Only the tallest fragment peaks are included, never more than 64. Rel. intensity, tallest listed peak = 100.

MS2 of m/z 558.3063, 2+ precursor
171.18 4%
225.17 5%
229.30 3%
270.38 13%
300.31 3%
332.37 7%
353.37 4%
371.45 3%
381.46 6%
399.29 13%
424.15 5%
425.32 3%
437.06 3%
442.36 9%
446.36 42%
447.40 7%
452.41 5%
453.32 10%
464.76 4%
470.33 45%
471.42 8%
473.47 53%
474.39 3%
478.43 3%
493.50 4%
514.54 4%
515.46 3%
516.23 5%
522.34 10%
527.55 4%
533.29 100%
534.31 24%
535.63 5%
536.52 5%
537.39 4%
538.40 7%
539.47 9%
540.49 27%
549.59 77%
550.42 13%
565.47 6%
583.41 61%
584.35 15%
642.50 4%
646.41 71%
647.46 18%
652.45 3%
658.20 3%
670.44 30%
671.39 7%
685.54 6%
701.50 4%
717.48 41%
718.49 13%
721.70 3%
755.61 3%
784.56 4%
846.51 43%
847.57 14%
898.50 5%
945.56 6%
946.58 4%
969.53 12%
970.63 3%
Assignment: GLVEAISNNAK (99%)
Calculated monoisotopic mass: 1114.5982 Da | Error: -0.2 ppm | Matched intensity: 83%
Marked peaks:
- 332.37: y3 +NAK
- 446.36: y4 +N
- 533.29: y5 +S
- 646.41: y6 +I
- 717.48: y7 +A
- 846.51: y8 +E
- 945.56: y9 +V
- 473.47: y9++
- 171.18: b2 +GL
- 270.38: b3 +V
- 399.29: b4 +E
- 470.33: b5 +A
- 583.41: b6 +I
- 670.44: b7 +S
- 784.56: b8 +N
- 898.50: b9 +N
- 969.53: b10 +A
- 516.23: y5-NH3
- 452.41: b5-H2O
- 453.32: b5-NH3
- 565.47: b6-H2O
- 652.45: b7-H2O
- 442.36: a5
- 549.59: prec-H2O++
- 447.40: y4 13C
- 471.42: b5 13C
- 534.31: y5 13C
- 584.35: b6 13C
- 647.46: y6 13C
- 671.39: b7 13C
- 718.49: y7 13C
- 847.57: y8 13C
- 946.58: y9 13C
- 970.63: b10 13C

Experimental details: Species in the dataset: Bathymodiolus thermophilus and Bathymodiolus azoricus. Sample details: material: gill tissue. enzyme=trypsin. Fragments were measured at unit resolution, so match them within 0.5 m/z.